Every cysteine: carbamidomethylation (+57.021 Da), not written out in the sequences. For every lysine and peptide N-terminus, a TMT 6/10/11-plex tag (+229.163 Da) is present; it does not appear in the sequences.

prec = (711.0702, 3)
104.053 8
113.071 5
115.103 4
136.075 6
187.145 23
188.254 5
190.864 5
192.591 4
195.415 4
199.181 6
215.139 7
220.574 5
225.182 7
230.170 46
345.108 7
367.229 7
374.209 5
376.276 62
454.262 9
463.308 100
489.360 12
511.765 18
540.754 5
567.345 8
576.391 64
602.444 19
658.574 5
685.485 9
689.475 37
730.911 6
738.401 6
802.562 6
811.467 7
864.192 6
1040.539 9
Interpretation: HSLGGGTGSGMGTLLISK
How sure: toss-up
Competing matches: HSLGGGTGSGMGTLLLSK [toss-up]
The I/L forms fit the peaks equally well.
Fragment matches (top candidate):
104.053	M immonium
187.145	internal-TL-CO
215.139	internal-TL
230.170	whole tag
367.229	b1
376.276	y1
454.262	b2
463.308	y2
511.765	b10-H2O++
567.345	b3
576.391	y3
689.475	y4
802.562	y5
1040.539	b10

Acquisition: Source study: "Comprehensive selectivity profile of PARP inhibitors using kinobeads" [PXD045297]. The biological source of the sample is Homo sapiens. Experimental condition: material: lysate mix of HEK293, K-562, HepG2 cells and placenta; method: kinobeads pull-down, TMT labelled. The proteins underwent trypsin digestion.